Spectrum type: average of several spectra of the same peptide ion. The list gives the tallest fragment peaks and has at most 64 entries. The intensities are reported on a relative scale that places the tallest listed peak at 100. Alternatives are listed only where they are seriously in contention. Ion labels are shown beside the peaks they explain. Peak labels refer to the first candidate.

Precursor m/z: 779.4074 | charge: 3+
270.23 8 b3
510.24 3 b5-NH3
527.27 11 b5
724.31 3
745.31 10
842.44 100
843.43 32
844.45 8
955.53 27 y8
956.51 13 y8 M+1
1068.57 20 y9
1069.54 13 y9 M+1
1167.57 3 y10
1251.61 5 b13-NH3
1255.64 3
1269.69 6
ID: GVLEQAGVNVDSVIL(+6)PDGEQYK
Assignment confidence: 0.60
Alternative assignments: something else [0.40]

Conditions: The sample was obtained from Escherichia coli. The fragmentation method was HCD. Low-resolution MS/MS; allow 0.5 m/z on fragment masses.